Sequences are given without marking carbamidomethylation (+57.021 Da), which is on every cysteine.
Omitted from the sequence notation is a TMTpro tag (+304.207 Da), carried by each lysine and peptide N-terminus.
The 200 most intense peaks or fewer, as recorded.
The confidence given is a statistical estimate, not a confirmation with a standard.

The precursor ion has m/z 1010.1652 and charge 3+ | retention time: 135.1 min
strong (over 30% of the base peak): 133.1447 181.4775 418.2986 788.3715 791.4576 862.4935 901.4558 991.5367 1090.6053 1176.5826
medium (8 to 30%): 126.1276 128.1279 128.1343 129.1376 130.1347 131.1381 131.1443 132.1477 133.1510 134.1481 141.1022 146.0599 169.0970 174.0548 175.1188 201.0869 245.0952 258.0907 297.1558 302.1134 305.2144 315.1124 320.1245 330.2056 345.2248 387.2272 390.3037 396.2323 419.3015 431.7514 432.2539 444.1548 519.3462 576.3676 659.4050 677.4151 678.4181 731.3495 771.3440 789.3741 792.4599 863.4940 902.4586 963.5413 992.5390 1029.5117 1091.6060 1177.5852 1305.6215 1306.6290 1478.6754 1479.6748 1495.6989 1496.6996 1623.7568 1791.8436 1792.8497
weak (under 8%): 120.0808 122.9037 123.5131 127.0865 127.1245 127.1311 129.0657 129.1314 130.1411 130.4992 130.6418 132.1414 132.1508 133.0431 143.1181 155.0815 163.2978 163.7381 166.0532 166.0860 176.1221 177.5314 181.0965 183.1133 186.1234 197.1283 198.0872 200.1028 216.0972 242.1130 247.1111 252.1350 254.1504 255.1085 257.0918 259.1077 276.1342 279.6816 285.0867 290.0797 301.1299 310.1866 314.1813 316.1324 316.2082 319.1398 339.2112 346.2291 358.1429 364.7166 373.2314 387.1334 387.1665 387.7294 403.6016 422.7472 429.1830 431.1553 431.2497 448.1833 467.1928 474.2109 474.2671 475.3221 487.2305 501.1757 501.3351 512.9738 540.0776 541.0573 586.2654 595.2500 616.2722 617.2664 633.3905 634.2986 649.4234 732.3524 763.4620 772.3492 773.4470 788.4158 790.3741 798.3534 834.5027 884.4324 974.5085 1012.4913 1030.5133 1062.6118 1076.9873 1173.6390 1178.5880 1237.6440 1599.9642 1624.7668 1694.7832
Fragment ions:
- y1, 175.1188
- y3, 345.2248
- y4, 474.2671
- y5, 634.2986
- y6, 731.3495
- y7, 788.3715
- y8, 901.4558
- y9, 1029.5117
- y10, 1176.5826
- y11, 1305.6215
- y12, 1495.6989
- y13, 1623.7568
- y14, 1694.7832
- y15, 1791.8436
- b1, 418.2986
- b2, 519.3462
- b3, 576.3676
- b4, 677.4151
- b5, 791.4576
- b6, 862.4935
- b7, 991.5367
- b8, 1090.6053
- b9, 1237.6440
- y5-NH3, 617.2664
- y7-NH3, 771.3440
- y8-NH3, 884.4324
- y9-NH3, 1012.4913
- y12-NH3, 1478.6754
- b2-H2O, 501.3351
- b4-H2O, 659.4050
- b5-H2O, 773.4470
- b7-NH3, 974.5085
- b9-CH4SO, 1173.6390
- a1, 390.3037
- a4, 649.4234
- a5, 763.4620
- a6, 834.5027
- a7, 963.5413
- a8, 1062.6118
- int GP-CO, 127.0865
- int PA-CO, 141.1022
- int GP, 155.0815
- int PA, 169.0970
- int TN-H2O, 198.0872
- int AQ, 200.1028
- int AE, 201.0869
- int TN, 216.0972
- int M[+15.9949]P, 245.0952
- int VM[+15.9949], 247.1111
- int PC, 258.0907
- int FQ, 276.1342
- int CE, 290.0797
- int PAQ, 297.1558
- int W[+3.9949]E-H2O, 302.1134
- int GPC, 315.1124
- int M[+15.9949]PA, 316.1324
- int QW[+3.9949], 319.1398
- int W[+3.9949]E, 320.1245
- int PCE, 387.1334
- int GPCE, 444.1548
- int QW[+3.9949]E, 448.1833
- int W[+3.9949]EF, 467.1928
- int PAQW[+3.9949], 487.2305
- int QW[+3.9949]EF, 595.2500
- int PAQW[+3.9949]E, 616.2722
- F immonium, 120.0808
- C(cam) immonium, 133.0431
- intact tag, 305.2144
- reporter ion, 126.1276
- reporter ion, 127.1245
- reporter ion, 127.1311
- reporter ion, 128.1279
- reporter ion, 128.1343
- reporter ion, 129.1314
- reporter ion, 129.1376
- reporter ion, 130.1347
- reporter ion, 130.1411
- reporter ion, 131.1381
- reporter ion, 131.1443
- reporter ion, 132.1414
- reporter ion, 132.1477
- reporter ion, 132.1508
- reporter ion, 133.1447
- reporter ion, 133.1510
- reporter ion, 134.1481
- y1+i, 176.1221
- y3+i, 346.2291
- b1+i, 419.3015
- b4+i, 678.4181
- y6+i, 732.3524
- y7-NH3+i, 772.3492
- y7+i, 789.3741
- y7+2i, 790.3741
- b5+i, 792.4599
- b6+i, 863.4940
- y8+i, 902.4586
- b7+i, 992.5390
- y9+i, 1030.5133
- b8+i, 1091.6060
- y10+i, 1177.5852
- y10+2i, 1178.5880
- y11+i, 1306.6290
- y12-NH3+i, 1479.6748
- y12+i, 1496.6996
- y13+i, 1624.7668
- y15+i, 1792.8497
Peptide candidates:
1) ITGTNAEVM[+15.9949]PAQW[+3.9949]EFQIGPCEGIR - 90%
Elemental formula: C125[13C]7H207N33[15N]2O42S2
Monoisotopic mass: 3027.4755 Da
Error: -0.6 ppm
Explained intensity: 79%
Backbone bonds with an ion: 22 of 23
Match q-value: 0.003
Source protein: Glutamine synthetase (Glul, P15105)
Taxon: Mus musculus
Neutral mass: 3027.474 Da
Residues whose order the peaks leave open: G22-I23

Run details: Species listed for the study: Homo sapiens and Mus musculus. Sample details: run type: fraction series; material: hippocampus; tmt channels: wild type and Crbn knockout mice (4 each); fraction: 10. Proteins were proteolysed with trypsin. Instrument and fragmentation method: Orbitrap Eclipse, HCD.